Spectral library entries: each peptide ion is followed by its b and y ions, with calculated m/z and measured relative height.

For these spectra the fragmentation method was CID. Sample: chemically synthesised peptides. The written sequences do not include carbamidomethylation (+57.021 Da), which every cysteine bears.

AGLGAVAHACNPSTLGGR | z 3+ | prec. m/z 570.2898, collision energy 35
1) 175.12 4.9 [y1]
2) 232.14 1.1 [y2]
3) 242.15 6.5 [b3]
4) 252.15 1.0 [y5²⁺]
5) 289.16 14.7 [y3]
6) 299.17 5.5 [b4]
7) 339.19 2.0 [b8²⁺]
8) 344.19 21.7 [y7²⁺]
9) 370.21 7.4 [b5]
10) 401.21 5.5 [y8²⁺]
11) 402.25 10.8 [y4]
12) 454.72 15.4 [b10²⁺]
13) 469.28 16.3 [b6]
14) 481.23 6.9 [y9²⁺]
15) 503.29 28.2 [y5]
16) 511.75 28.3 [b11²⁺]
17) 516.75 7.8 [y10²⁺]
18) 560.27 6.4 [b12²⁺]
19) 585.28 11.7 [y11²⁺]
20) 590.33 6.9 [y6]
21) 603.79 19.7 [b13²⁺]
22) 620.80 39.3 [y12²⁺]
23) 654.31 7.4 [b14²⁺]
24) 670.33 27.4 [y13²⁺]
25) 677.37 6.5 [b8]
26) 687.38 33.8 [y7]
27) 705.85 20.5 [y14²⁺]
28) 734.36 100.0 [y15²⁺]
29) 739.36 4.7 [b16²⁺]
30) 748.41 12.0 [b9]
31) 790.90 22.3 [y16²⁺]
32) 801.42 9.0 [y8]
33) 908.44 4.9 [b10]
34) 961.45 2.4 [y9]
35) 1022.48 8.7 [b11]
36) 1032.49 0.7 [y10]
37) 1206.57 0.2 [b13]

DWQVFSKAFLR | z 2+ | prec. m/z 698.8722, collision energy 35
1) 288.20 2.6 [y2]
2) 302.11 15.7 [b2]
3) 317.71 0.2 [y5²⁺]
4) 361.22 0.6 [y6²⁺]
5) 430.17 28.3 [b3]
6) 434.76 1.2 [y7²⁺]
7) 435.27 11.0 [y3]
8) 446.22 0.1 [b7²⁺]
9) 481.74 0.2 [b8²⁺]
10) 484.29 6.0 [y8²⁺]
11) 506.31 24.6 [y4]
12) 529.24 16.7 [b4]
13) 548.32 22.9 [y9²⁺]
14) 555.27 0.3 [b9²⁺]
15) 611.82 0.5 [b10²⁺]
16) 634.40 15.4 [y5]
17) 641.36 81.2 [y10²⁺]
18) 676.31 6.8 [b5]
19) 721.44 42.9 [y6]
20) 763.34 3.8 [b6]
21) 868.50 100.0 [y7]
22) 891.44 0.7 [b7]
23) 962.47 4.0 [b8]
24) 967.57 56.1 [y8]
25) 1095.63 14.4 [y9]
26) 1109.54 2.0 [b9]
27) 1222.63 2.0 [b10]
28) 1281.71 0.1 [y10]

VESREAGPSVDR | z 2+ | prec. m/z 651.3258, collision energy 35
1) 229.12 0.9 [b2]
2) 290.15 0.7 [y2]
3) 315.66 0.1 [y6²⁺]
4) 316.15 0.1 [b3]
5) 351.18 0.1 [y7²⁺]
6) 365.18 0.1 [b7²⁺]
7) 389.21 0.5 [y3]
8) 413.71 0.1 [b8²⁺]
9) 415.70 0.1 [y8²⁺]
10) 457.22 0.2 [b9²⁺]
11) 472.25 2.6 [b4]
12) 476.25 0.4 [y4]
13) 493.75 0.9 [y9²⁺]
14) 537.27 100.0 [y10²⁺]
15) 564.27 0.2 [b11²⁺]
16) 573.30 4.4 [y5]
17) 601.29 3.3 [b5]
18) 630.32 7.5 [y6]
19) 672.33 1.9 [b6]
20) 701.36 7.9 [y7]
21) 729.35 2.1 [b7]
22) 826.41 0.3 [b8]
23) 830.40 6.3 [y8]
24) 913.44 1.5 [b9]
25) 986.50 0.1 [y9]
26) 1012.51 2.4 [b10]
27) 1073.53 0.1 [y10]
28) 1127.53 21.0 [b11]

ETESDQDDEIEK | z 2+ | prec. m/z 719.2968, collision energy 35
1) 231.10 2.7 [b2]
2) 276.16 23.4 [y2]
3) 360.14 4.3 [b3]
4) 389.24 25.3 [y3]
5) 438.70 2.5 [y7²⁺]
6) 447.17 2.3 [b4]
7) 496.21 1.8 [y8²⁺]
8) 518.28 19.1 [y4]
9) 539.73 18.2 [y9²⁺]
10) 562.20 8.2 [b5]
11) 604.25 28.2 [y10²⁺]
12) 633.31 36.7 [y5]
13) 654.78 12.9 [y11²⁺]
14) 690.26 8.8 [b6]
15) 748.34 100.0 [y6]
16) 805.28 4.5 [b7]
17) 876.39 73.8 [y7]
18) 920.31 4.3 [b8]
19) 991.42 69.9 [y8]
20) 1049.35 4.7 [b9]
21) 1078.45 81.7 [y9]
22) 1162.44 7.7 [b10]
23) 1207.50 21.6 [y10]
24) 1291.48 8.0 [b11]
25) 1308.54 0.3 [y11]

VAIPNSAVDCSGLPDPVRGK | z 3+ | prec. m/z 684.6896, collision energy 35
1) 204.13 0.1 [y2]
2) 230.16 0.1 [y4²⁺]
3) 278.68 1.7 [y5²⁺]
4) 284.20 3.7 [b3]
5) 336.20 0.1 [y6²⁺]
6) 360.24 0.1 [y3]
7) 381.25 0.6 [b4]
8) 384.72 0.9 [y7²⁺]
9) 441.26 0.7 [y8²⁺]
10) 459.30 0.6 [y4]
11) 495.29 0.6 [b5]
12) 513.29 1.0 [y10²⁺]
13) 556.36 1.9 [y5]
14) 582.32 0.5 [b6]
15) 593.31 1.8 [y11²⁺]
16) 650.82 1.2 [y12²⁺]
17) 653.36 3.5 [b7]
18) 671.38 1.1 [y6]
19) 700.35 1.4 [y13²⁺]
20) 735.87 1.3 [y14²⁺]
21) 752.43 0.6 [b8]
22) 768.44 1.2 [y7]
23) 779.39 1.5 [y15²⁺]
24) 836.41 1.8 [y16²⁺]
25) 867.46 0.5 [b9]
26) 881.52 0.8 [y8]
27) 884.94 100.0 [y17²⁺]
28) 924.97 1.0 [b18²⁺]
29) 941.48 12.3 [y18²⁺]
30) 953.48 0.9 [b19²⁺]
31) 977.00 3.4 [y19²⁺]
32) 1025.57 0.2 [y10]
33) 1027.49 0.4 [b10]
34) 1114.52 0.1 [b11]
35) 1171.54 0.2 [b12]
36) 1185.60 0.4 [y11]
37) 1284.63 0.2 [b13]
38) 1300.63 0.1 [y12]
39) 1399.70 0.1 [y13]
40) 1470.74 0.1 [y14]
41) 1496.70 0.1 [b15]

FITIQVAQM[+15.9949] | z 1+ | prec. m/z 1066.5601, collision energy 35
1) 362.21 5.0 [b3]
2) 365.15 9.2 [y3]
3) 464.22 34.0 [y4]
4) 475.29 5.8 [b4]
5) 592.28 50.8 [y5]
6) 603.35 19.7 [b5]
7) 702.42 88.2 [b6]
8) 705.36 19.6 [y6]
9) 773.46 82.5 [b7]
10) 806.41 26.8 [y7]
11) 901.51 100.0 [b8]
12) 919.49 1.9 [y8]

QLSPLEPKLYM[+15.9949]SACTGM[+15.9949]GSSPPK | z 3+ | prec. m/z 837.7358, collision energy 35
1) 242.15 1.8 [b2]
2) 244.17 0.6 [y2]
3) 258.14 0.2 [y5²⁺]
4) 329.18 5.4 [b3]
5) 341.22 14.7 [y3]
6) 360.17 0.3 [y7²⁺]
7) 426.23 1.3 [b4]
8) 428.25 5.0 [y4]
9) 439.21 1.8 [y9²⁺]
10) 447.26 1.2 [b8²⁺]
11) 515.28 1.4 [y5]
12) 519.22 3.3 [y10²⁺]
13) 539.32 1.5 [b5]
14) 554.74 1.5 [y11²⁺]
15) 572.30 6.1 [y6]
16) 585.33 2.5 [b10²⁺]
17) 598.26 2.6 [y12²⁺]
18) 668.36 6.3 [b6]
19) 671.78 2.9 [y13²⁺]
20) 702.37 2.3 [b12²⁺]
21) 719.34 7.8 [y7]
22) 737.88 6.2 [b13²⁺]
23) 753.31 8.2 [y14²⁺]
24) 765.41 5.2 [b7]
25) 776.36 16.5 [y8]
26) 809.85 27.5 [y15²⁺]
27) 817.90 4.7 [b14²⁺]
28) 868.42 5.2 [b15²⁺]
29) 877.41 13.9 [y9]
30) 922.42 66.6 [y17²⁺]
31) 970.45 2.8 [b17²⁺]
32) 986.94 7.4 [y18²⁺]
33) 998.96 2.1 [b18²⁺]
34) 1006.59 1.7 [b9]
35) 1037.44 23.4 [y10]
36) 1042.48 4.1 [b19²⁺]
37) 1043.49 4.2 [y19²⁺]
38) 1085.99 6.0 [b20²⁺]
39) 1092.01 92.4 [y20²⁺]
40) 1108.48 2.8 [y11]
41) 1134.52 3.9 [b21²⁺]
42) 1135.53 100.0 [y21²⁺]
43) 1169.66 1.9 [b10]
44) 1183.05 3.3 [b22²⁺]
45) 1192.07 3.5 [y22²⁺]
46) 1195.51 4.9 [y12]
47) 1316.69 1.0 [b11]
48) 1342.54 1.9 [y13]
49) 1403.72 0.4 [b12]
50) 1474.76 0.7 [b13]
51) 1505.61 1.2 [y14]
52) 1618.69 1.1 [y15]
53) 1634.79 0.2 [b14]
54) 1792.86 0.1 [b16]
55) 1843.84 0.4 [y17]

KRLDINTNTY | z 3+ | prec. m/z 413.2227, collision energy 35
1) 143.11 0.1 [b2²⁺]
2) 182.08 17.1 [y1]
3) 257.16 1.1 [b4²⁺]
4) 283.13 2.6 [y2]
5) 285.20 0.1 [b2]
6) 313.70 0.6 [b5²⁺]
7) 370.72 0.9 [b6²⁺]
8) 397.17 0.3 [y3]
9) 398.29 5.6 [b3]
10) 421.25 0.7 [b7²⁺]
11) 478.27 7.8 [b8²⁺]
12) 498.22 3.5 [y4]
13) 513.31 0.4 [b4]
14) 528.79 100.0 [b9²⁺]
15) 555.28 0.1 [y9²⁺]
16) 612.26 0.4 [y5]
17) 626.40 0.5 [b5]
18) 725.35 0.1 [y6]

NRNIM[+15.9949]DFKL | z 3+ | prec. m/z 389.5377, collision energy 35
1) 132.10 8.4 [y1]
2) 136.08 0.4 [b2²⁺]
3) 193.10 0.9 [b3²⁺]
4) 204.14 1.4 [y3²⁺]
5) 249.64 7.0 [b4²⁺]
6) 260.20 5.9 [y2]
7) 261.65 4.4 [y4²⁺]
8) 271.15 8.4 [b2]
9) 323.16 91.2 [b5²⁺]
10) 335.17 50.7 [y5²⁺]
11) 380.67 35.1 [b6²⁺]
12) 385.19 2.3 [b3]
13) 391.71 0.3 [y6²⁺]
14) 407.27 15.8 [y3]
15) 448.73 2.8 [y7²⁺]
16) 454.21 2.4 [b7²⁺]
17) 498.28 39.5 [b4]
18) 518.26 16.0 [b8²⁺]
19) 522.29 100.0 [y4]
20) 526.78 10.4 [y8²⁺]
21) 645.31 3.5 [b5]
22) 669.33 25.0 [y5]
23) 760.34 0.5 [b6]
24) 782.41 0.2 [y6]
25) 907.41 6.1 [b7]

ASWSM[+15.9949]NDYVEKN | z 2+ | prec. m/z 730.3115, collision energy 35
1) 261.16 22.2 [y2]
2) 345.16 2.0 [b3]
3) 384.18 1.9 [y6²⁺]
4) 390.20 48.1 [y3]
5) 432.19 3.7 [b4]
6) 441.20 1.2 [y7²⁺]
7) 489.27 31.3 [y4]
8) 558.24 5.4 [y9²⁺]
9) 579.22 10.8 [b5]
10) 651.28 100.0 [y10²⁺]
11) 652.33 29.1 [y5]
12) 664.28 10.9 [b11²⁺]
13) 693.27 7.2 [b6]
14) 694.79 13.1 [y11²⁺]
15) 767.36 12.8 [y6]
16) 808.29 14.6 [b7]
17) 881.40 20.8 [y7]
18) 971.36 18.9 [b8]
19) 1028.44 16.5 [y8]
20) 1070.42 52.5 [b9]
21) 1115.47 40.5 [y9]
22) 1199.47 66.4 [b10]
23) 1301.55 1.6 [y10]
24) 1327.56 5.4 [b11]

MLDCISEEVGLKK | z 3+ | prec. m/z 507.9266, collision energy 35
1) 147.11 0.2 [y1]
2) 223.16 0.1 [y4²⁺]
3) 245.13 5.2 [b2]
4) 272.69 0.6 [y5²⁺]
5) 275.21 0.3 [y2]
6) 337.22 0.5 [y6²⁺]
7) 360.16 1.0 [b3]
8) 388.29 0.5 [y3]
9) 401.74 2.0 [y7²⁺]
10) 445.25 3.5 [y8²⁺]
11) 445.31 3.5 [y4]
12) 501.80 1.9 [y9²⁺]
13) 520.19 0.3 [b4]
14) 544.38 1.1 [y5]
15) 581.81 6.2 [y10²⁺]
16) 633.27 0.6 [b5]
17) 639.32 100.0 [y11²⁺]
18) 673.42 1.0 [y6]
19) 688.33 0.4 [b12²⁺]
20) 695.87 64.8 [y12²⁺]
21) 720.31 0.3 [b6]
22) 802.47 6.0 [y7]
23) 849.35 0.3 [b7]
24) 889.50 0.8 [y8]
25) 978.39 0.4 [b8]
26) 1002.58 0.1 [y9]
27) 1077.46 0.1 [b9]
28) 1134.48 0.1 [b10]
29) 1162.61 0.1 [y10]
30) 1247.56 0.1 [b11]